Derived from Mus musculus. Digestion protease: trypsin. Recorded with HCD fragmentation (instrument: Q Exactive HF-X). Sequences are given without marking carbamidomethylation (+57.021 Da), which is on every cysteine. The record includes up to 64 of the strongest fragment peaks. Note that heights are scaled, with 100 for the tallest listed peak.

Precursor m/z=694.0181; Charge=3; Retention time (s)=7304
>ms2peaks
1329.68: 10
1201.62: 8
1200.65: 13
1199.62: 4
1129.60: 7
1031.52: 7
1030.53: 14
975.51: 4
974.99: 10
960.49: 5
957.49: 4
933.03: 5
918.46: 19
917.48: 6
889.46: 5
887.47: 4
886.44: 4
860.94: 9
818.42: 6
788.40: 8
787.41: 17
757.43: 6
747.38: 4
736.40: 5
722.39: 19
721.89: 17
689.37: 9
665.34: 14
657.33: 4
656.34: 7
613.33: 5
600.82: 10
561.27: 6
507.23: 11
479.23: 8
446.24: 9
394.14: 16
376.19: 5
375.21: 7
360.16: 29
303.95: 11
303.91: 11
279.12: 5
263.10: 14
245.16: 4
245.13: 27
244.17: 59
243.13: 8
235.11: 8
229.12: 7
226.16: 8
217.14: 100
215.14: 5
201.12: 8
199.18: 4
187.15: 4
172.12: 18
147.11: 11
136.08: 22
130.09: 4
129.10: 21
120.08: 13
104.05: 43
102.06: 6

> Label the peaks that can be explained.
147.11	y1
244.17	y2
375.21	y3
446.24	y4
561.27	y5
689.37	y6
1030.53	y9
1129.60	y10
1200.65	y11
600.82	y11++
1329.68	y12
665.34	y12++
721.89	y13++
787.41	y14++
860.94	y15++
918.46	y16++
974.99	y17++
245.13	b2
360.16	b3
507.23	b4
129.10	y1-H2O
130.09	y1-NH3
226.16	y2-H2O
656.34	y12-H2O++
217.14	a2
479.23	a4
201.12	internal LD-CO
215.14	internal LE-CO
229.12	internal LD
235.11	internal DF-CO
243.13	internal LE
263.10	internal DF
279.12	internal FM
376.19	internal LDF
394.14	internal DFM
102.06	immonium E
104.05	immonium M
120.08	immonium F
722.39	y13++ M+1

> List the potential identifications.
MLDFMLEAVNNIKDAMPK
Est. probability: 0.99

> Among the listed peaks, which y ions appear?
y1, y2, y3, y4, y5, y6, y9, y10, y11, y12, y13, y14, y15, y16 and y17.

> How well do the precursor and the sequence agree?
Since the calculated m/z is 694.0140, the error works out to +5.9 ppm.

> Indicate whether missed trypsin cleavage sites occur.
1: after K13.